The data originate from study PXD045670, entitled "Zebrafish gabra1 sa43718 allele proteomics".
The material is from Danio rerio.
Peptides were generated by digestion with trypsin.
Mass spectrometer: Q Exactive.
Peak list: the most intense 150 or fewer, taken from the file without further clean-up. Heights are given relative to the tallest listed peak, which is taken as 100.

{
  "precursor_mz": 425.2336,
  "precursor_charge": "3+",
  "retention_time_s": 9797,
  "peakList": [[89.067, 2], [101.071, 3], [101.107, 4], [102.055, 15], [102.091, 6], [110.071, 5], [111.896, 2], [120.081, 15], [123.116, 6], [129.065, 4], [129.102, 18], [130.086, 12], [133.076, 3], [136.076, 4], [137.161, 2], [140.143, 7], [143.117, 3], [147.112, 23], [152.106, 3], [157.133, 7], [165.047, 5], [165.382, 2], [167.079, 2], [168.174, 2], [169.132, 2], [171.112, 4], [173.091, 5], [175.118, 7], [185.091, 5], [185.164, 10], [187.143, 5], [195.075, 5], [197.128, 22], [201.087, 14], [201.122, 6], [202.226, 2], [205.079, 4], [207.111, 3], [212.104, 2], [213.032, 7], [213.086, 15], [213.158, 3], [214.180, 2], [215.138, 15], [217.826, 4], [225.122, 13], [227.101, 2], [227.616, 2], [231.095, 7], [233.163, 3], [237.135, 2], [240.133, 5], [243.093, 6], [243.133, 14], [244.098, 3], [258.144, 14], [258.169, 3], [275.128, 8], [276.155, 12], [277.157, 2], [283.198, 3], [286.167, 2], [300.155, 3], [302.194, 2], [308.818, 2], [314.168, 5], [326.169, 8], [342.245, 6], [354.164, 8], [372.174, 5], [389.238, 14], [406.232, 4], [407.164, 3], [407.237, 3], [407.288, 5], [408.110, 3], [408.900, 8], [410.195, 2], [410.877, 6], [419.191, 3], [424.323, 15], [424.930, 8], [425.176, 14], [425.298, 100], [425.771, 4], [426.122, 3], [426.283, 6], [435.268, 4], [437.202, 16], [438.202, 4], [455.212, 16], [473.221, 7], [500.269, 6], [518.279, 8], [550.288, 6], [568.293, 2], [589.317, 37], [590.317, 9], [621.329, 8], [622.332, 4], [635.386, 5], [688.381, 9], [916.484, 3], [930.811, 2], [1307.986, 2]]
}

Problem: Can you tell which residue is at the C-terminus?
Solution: Lysine, symbol K.

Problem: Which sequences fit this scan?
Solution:
  EIETLVAEIEK - confident

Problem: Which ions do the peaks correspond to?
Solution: 589.317 y5, 147.112 y1, 129.102 y1-H2O, 455.212 b4-H2O, 215.138 a2, 102.055 a1, 389.238 y3, 258.144 y2-H2O, 243.133 b2, 225.122 b2-H2O, 130.086 y1-NH3, 276.155 y2, 590.317 y5 M+1, 688.381 y6, 354.164 b3-H2O, 518.279 y4, 473.221 b4, 500.269 y4-H2O, 314.168 int(AEI), 372.174 b3, 101.107 imm(K), 300.155 int(VAE), 277.157 y2 M+1, 568.293 b5-H2O

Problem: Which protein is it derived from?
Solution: Proteasome subunit alpha type (psma8, Q6P0I2), residues 226 to 236.

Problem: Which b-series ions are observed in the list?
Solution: b2, b3 and b4.

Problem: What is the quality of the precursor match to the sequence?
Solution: Calculated m/z: 425.2344; error: -1.8 ppm.

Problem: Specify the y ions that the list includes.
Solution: y1, y2, y3, y4, y5 and y6.